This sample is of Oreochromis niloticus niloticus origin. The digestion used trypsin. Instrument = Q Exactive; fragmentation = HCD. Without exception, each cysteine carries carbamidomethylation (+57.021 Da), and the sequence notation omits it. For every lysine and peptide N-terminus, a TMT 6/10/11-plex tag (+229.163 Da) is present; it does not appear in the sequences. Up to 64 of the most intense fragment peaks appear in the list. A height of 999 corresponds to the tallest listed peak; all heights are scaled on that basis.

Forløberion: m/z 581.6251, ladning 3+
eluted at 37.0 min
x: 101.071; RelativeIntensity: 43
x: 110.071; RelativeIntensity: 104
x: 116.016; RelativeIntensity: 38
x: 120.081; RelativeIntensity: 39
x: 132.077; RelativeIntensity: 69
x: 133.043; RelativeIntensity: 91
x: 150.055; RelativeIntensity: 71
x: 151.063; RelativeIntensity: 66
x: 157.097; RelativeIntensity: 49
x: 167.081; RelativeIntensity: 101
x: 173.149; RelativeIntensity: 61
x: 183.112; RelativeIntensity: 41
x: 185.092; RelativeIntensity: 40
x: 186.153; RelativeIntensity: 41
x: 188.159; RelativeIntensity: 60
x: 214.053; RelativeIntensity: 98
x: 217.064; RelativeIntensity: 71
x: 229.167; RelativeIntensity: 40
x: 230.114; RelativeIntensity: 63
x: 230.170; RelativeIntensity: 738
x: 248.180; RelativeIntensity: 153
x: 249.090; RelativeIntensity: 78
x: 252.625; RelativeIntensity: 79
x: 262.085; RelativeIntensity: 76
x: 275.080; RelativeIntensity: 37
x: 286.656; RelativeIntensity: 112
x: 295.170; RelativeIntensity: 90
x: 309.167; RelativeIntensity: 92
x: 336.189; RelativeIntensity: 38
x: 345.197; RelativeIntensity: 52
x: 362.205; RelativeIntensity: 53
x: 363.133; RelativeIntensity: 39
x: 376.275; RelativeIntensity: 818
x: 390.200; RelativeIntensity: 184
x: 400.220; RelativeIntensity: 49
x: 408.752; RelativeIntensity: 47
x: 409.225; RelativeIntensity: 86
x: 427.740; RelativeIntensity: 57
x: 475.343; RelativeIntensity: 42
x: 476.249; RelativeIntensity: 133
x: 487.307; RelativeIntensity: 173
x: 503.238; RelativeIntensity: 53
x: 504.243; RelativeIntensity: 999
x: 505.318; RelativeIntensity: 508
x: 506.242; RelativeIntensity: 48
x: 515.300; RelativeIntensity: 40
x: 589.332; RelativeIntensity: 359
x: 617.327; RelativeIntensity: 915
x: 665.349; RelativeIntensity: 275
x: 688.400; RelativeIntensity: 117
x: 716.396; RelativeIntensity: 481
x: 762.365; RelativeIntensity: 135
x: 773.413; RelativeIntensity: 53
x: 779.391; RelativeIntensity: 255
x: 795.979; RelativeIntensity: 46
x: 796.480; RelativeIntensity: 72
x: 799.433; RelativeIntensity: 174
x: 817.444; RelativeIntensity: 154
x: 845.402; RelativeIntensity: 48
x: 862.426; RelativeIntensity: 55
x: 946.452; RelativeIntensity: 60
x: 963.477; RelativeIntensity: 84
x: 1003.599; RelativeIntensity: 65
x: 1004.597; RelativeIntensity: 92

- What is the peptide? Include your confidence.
  CNLVTM[Oxidation]NCEK [0.99]

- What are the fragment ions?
  - Imm-C(cam), 133.043
- cleaved tag, 230.170
- int TM[Oxidation], 249.090
- int M[Oxidation]N, 262.085
- int NC, 275.080
- a1+, 362.205
- int TM[Oxidation]N, 363.133
- y1+, 376.275
- b1+, 390.200
- a2+, 476.249
- y2-H2O+, 487.307
- b2+, 504.243
- y2+, 505.318
- a3+, 589.332
- b3+, 617.327
- y3+, 665.349
- a4+, 688.400
- b4+, 716.396
- y4-NH3+, 762.365
- y4+, 779.391
- b5-H2O+, 799.433
- b5+, 817.444
- y5-CH4SO+, 862.426
- y6-CH4SO+, 963.477